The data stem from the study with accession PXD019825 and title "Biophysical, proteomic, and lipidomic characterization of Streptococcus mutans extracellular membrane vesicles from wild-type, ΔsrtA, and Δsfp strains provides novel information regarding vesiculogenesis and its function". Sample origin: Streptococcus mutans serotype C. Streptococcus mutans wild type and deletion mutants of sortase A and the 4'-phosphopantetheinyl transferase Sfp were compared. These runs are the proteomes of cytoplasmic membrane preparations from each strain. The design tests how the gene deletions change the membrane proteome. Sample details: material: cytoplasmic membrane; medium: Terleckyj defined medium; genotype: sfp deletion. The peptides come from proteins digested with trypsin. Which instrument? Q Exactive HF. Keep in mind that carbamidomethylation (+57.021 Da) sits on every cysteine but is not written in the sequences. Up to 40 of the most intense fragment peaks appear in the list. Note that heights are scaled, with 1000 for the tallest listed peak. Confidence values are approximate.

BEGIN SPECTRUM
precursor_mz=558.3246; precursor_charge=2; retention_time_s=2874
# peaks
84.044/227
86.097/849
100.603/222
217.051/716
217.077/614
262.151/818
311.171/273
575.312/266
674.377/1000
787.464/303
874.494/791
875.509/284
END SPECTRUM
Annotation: 262.151 = y2 +SR | 575.312 = y5 +VVD | 674.377 = y6 +V | 787.464 = y7 +I | 874.494 = y8 +S | 311.171 = b4-18 | 86.097 = Imm-L/I
Call: AAVSIVVVDSR - high
PTMs: none | Matched intensity: 68% | Backbone bonds with an ion: 5 of 10 | Measured neutral mass: 1114.635 Da